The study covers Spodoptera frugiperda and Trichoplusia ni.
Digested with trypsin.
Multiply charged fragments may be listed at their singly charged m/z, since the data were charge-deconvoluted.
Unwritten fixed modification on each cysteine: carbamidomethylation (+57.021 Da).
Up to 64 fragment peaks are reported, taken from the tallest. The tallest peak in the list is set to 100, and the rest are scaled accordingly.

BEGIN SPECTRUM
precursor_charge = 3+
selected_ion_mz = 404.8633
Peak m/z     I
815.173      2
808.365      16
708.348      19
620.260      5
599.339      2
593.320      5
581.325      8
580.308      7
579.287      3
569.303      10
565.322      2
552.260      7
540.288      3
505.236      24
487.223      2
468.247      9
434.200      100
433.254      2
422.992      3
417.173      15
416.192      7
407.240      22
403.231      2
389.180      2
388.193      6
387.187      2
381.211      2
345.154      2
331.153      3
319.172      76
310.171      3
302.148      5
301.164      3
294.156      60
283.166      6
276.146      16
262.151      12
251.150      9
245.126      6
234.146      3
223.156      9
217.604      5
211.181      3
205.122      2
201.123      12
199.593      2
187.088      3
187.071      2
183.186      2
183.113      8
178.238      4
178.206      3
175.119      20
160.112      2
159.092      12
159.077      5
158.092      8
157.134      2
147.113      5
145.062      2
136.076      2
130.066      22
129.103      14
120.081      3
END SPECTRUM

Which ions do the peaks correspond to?
m/z 175.119: y1 +R
m/z 262.151: y2 +S
m/z 319.172: y3 +G
m/z 434.200: y4 +N[Deamidated]
m/z 217.604: y4²⁺
m/z 505.236: y5 +A
m/z 620.260: y6 +D
m/z 294.156: b3 +GVH
m/z 407.240: b4 +I
m/z 593.320: b5 +W
m/z 708.348: b6 +D
m/z 158.092: y1-NH3
m/z 245.126: y2-NH3
m/z 301.164: y3-H2O
m/z 302.148: y3-NH3
m/z 416.192: y4-H2O
m/z 417.173: y4-NH3
m/z 487.223: y5-H2O
m/z 276.146: b3-H2O
m/z 129.103: a2
m/z 565.322: a5
m/z 145.062: int. GS
m/z 159.077: int. DA-CO
m/z 187.071: int. DA
m/z 223.156: int. HI-CO
m/z 251.150: int. HI
m/z 552.260: int. HIWD
m/z 159.092: W immonium

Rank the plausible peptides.
GVHIWDAN[Deamidated]GSR
Probability correct: 0.99
Alternatives: -

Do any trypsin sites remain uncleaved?
No site was missed.